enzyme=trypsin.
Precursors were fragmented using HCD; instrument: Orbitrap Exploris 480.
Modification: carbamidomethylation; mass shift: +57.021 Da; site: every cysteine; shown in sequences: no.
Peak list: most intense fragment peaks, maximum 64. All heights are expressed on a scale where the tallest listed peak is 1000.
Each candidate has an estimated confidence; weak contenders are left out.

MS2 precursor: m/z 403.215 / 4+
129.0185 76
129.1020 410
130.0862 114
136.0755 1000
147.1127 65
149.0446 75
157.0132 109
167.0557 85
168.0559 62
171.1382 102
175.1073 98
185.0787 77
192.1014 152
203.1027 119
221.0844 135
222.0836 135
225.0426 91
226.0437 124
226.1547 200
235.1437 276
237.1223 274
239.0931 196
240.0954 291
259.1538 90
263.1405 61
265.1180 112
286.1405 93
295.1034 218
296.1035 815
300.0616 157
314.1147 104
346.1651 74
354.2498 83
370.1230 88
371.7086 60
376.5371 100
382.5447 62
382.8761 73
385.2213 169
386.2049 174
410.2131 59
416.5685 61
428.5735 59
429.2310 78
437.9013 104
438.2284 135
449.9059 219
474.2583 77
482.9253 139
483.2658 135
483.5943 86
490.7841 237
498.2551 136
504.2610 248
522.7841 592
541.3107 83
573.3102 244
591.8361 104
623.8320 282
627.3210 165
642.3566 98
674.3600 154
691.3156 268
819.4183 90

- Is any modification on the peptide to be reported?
  Yes, this peptide has oxidation on M13.

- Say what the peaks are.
  y6 at 691.3156, y6++ at 346.1651, y7 +K at 819.4183, y7++ at 410.2131, y8++ +K at 474.2583, y9++ +P at 522.7841, y10++ +T at 573.3102, y10+++ at 382.5447, y11++ +T at 623.8320, y12++ +T at 674.3600, y12+++ at 449.9059, y13+++ +Y at 504.2610, b2 +VY at 263.1405, y6-CH4SO at 627.3210, y9-CH4SO++ at 490.7841, y10-CH4SO++ at 541.3107, y11-CH4SO++ at 591.8361, y12-CH4SO++ at 642.3566, a2 at 235.1437, int PKK at 354.2498, Y immonium at 136.0755, y10+++ 13C at 382.8761

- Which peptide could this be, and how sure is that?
  * VYTTTPKKPNSAM(+15.99)R (0.99)